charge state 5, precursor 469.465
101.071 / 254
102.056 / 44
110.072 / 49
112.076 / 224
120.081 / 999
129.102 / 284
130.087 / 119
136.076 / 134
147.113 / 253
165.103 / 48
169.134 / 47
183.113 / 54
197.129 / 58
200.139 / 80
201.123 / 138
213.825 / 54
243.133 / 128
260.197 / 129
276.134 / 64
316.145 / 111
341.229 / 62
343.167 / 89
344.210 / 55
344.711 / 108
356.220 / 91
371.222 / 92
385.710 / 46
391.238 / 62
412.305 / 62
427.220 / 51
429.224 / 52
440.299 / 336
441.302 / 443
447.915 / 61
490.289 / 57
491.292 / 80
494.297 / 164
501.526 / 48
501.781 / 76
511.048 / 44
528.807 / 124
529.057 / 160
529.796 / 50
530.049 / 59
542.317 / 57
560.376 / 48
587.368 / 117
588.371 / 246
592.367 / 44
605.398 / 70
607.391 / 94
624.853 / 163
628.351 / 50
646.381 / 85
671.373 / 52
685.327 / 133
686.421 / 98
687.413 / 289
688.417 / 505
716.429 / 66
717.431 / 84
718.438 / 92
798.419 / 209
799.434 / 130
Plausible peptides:
* NLIYRDVKPENFLIGRPGNK (confidence 60%)
Observed mass: 2342.289 Da
Peak assignments: 102.056 [imm(E)] | 120.081 [imm(F)] | 129.102 [y1-H2O] | 130.087 [y1-NH3] | 136.076 [imm(Y)] | 147.113 [y1] | 200.139 [a2] | 371.222 [y7++] | 429.224 [b7-NH3++] | 440.299 [int(LIGR)] | 447.915 [y12+++] | 501.781 [b8++] | 628.351 [y6] | 671.373 [y12++]

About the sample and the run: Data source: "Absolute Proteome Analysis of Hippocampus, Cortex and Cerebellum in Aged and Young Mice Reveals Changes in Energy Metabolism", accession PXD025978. The sample was prepared from Mus musculus. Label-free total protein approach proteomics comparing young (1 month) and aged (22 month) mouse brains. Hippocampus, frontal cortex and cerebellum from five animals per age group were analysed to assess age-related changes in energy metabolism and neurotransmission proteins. Experimental condition: strain: C57BL/10J; extract: SDS lysate, MED FASP LysC and trypsin digest. The proteins underwent trypsin digestion. Acquisition: HCD on Q Exactive HF.